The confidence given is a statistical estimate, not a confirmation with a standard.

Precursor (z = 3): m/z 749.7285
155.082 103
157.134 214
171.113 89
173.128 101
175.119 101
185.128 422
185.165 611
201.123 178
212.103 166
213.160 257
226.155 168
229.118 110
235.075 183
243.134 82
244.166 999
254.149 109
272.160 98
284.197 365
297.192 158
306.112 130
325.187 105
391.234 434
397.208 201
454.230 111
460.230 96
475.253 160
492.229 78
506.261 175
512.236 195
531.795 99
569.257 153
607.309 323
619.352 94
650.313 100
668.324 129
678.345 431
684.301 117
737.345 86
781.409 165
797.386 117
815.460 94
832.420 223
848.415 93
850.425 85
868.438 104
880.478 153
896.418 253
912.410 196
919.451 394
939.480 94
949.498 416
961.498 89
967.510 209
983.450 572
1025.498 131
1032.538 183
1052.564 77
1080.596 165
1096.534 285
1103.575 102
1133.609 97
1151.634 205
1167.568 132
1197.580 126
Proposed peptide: VIGPGLEDVSLALSM[Oxidation]AATDFPK, 99%
Formula: C100H163N23O33S; Calculated mass: 2246.1504 Da; Share of listed intensity explained: 75%; Bond coverage: 13 of 21; Taxon: Coprothermobacter proteolyticus
Assigned peaks:
int GP	155.08
int LA-CO	157.13
int IG	171.11
int SL-CO	173.13
int LA	185.13
a2	185.17
int SL	201.12
int GPG	212.10
b2	213.16
y2-H2O	226.16
int SM[Oxidation]	235.08
int LE	243.13
y2	244.17
int SLA-H2O	254.15
int SLA	272.16
int SM[Oxidation]A	306.11
int IGPG	325.19
y3	391.23
int PGLE	397.21
y9-CH4SO(2+)	460.23
y9(2+)	492.23
y4	506.26
int PGLED	512.24
y5	607.31
y6	678.35
b8	781.41
y8-CH4SO	832.42
b9	880.48
y8	896.42
y9-CH4SO	919.45
b10-H2O	949.50
b10	967.51
y9	983.45
y10-CH4SO	1032.54
b11	1080.60
y10	1096.53
y11-CH4SO	1103.58
b12	1151.63
y11	1167.57

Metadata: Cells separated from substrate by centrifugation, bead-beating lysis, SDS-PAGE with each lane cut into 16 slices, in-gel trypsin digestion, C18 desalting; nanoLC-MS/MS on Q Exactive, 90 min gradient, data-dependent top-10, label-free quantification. Sample conditions: organism: SEM1b microbial consortium (Ruminiclostridium thermocellum, Coprothermobacter proteolyticus, Methanothermobacter thermautotrophicus and others); material: cells from culture; medium: spruce cellulose medium; time: 23 h. The digestion used trypsin. Run on Q Exactive, fragmented with HCD.